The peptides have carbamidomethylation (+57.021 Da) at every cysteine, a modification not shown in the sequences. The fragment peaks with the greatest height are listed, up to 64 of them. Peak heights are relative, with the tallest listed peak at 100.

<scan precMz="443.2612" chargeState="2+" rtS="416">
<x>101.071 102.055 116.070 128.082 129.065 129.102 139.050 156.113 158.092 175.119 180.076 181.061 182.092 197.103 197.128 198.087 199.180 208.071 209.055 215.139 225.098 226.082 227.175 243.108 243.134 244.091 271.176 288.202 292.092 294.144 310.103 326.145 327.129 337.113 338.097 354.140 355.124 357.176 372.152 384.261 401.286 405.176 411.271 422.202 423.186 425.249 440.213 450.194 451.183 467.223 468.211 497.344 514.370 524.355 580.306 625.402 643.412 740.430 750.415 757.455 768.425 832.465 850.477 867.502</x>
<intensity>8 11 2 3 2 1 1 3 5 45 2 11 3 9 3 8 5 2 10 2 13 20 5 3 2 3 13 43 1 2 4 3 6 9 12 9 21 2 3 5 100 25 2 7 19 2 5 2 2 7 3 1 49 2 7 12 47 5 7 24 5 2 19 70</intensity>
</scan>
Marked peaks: [(101.071, "a1"), (102.055, "imm. E"), (158.092, "y1-NH3"), (175.119, "y1"), (199.180, "internal II-CO"), (215.139, "internal EI-CO"), (225.098, "b2-H2O"), (226.082, "b2-NH3"), (227.175, "internal II"), (243.108, "b2"), (243.134, "internal EI"), (244.091, "internal NE"), (271.176, "y2-NH3"), (288.202, "y2"), (354.140, "b3-H2O"), (355.124, "b3-NH3"), (357.176, "internal NEI"), (372.152, "b3"), (384.261, "y3-NH3"), (401.286, "y3"), (467.223, "b4-H2O"), (468.211, "b4-NH3"), (497.344, "y4-NH3"), (514.370, "y4"), (580.306, "b5-H2O"), (625.402, "y5-H2O"), (643.412, "y5"), (740.430, "y6-NH3"), (757.455, "y6")]
Likeliest peptide: QNEIILR (99%)
Molecular formula: C38H68N12O12 | Theoretical neutral mass: 884.5080 Da | Mass error: -0.1 ppm | Explained intensity: 64% | Cleavages seen: 6 of 6 | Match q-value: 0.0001 | Stretches of unproven order: none

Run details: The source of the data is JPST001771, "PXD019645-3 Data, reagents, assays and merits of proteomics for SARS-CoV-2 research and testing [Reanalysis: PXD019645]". The sample: material: cells. Enzymatic digestion was performed using trypsin. The instrument in this experiment was Orbitrap Fusion Lumos.